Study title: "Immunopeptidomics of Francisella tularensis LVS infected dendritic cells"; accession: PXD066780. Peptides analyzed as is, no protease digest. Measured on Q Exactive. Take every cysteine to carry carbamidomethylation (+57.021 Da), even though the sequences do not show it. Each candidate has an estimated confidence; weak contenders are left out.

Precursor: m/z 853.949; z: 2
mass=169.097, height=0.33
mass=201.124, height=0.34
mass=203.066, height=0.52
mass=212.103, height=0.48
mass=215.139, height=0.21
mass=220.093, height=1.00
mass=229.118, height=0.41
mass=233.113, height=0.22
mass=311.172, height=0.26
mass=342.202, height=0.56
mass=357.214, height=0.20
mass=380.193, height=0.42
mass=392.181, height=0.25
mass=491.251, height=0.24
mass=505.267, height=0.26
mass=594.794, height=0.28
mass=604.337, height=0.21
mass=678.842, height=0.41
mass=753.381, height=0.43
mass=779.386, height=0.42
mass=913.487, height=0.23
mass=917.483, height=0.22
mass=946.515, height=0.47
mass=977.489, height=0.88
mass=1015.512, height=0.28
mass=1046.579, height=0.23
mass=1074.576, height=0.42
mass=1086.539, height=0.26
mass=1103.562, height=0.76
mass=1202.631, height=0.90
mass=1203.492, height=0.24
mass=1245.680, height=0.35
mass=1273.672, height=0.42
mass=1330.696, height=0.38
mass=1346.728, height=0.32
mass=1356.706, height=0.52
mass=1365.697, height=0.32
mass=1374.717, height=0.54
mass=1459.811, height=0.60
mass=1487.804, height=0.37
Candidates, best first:
* LDIYVWRGAQATLSN, confident, 99%
Mods: none | Theoretical neutral mass: 1705.8788 Da | Cleavages seen: 11 of 14 | From protein: Protein flightless-1 homolog (Flii, Q9JJ28) | Location: 654-668 | Species: Mus musculus | Order not fixed by the main ion series: L1-D2, G8-A9, S14-N15
Peak annotations: 220.093 is y2, 1202.631 is b10, 1103.562 is y10, 1459.811 is a13, 342.202 is b3, 1374.717 is b12, 203.066 is y2-NH3, 1356.706 is b12-H2O, 946.515 is b7, 1074.576 is b9, 1273.672 is b11, 229.118 is b2, 1487.804 is b13, 1245.680 is a11, 201.124 is a2, 1346.728 is a12, 1365.697 is y12, 505.267 is b4, 1086.539 is y10-NH3, 392.181 is DIY internal, 491.251 is DIYV internal, 1046.579 is a9, 917.483 is y9, 215.139 is TL internal, 604.337 is b5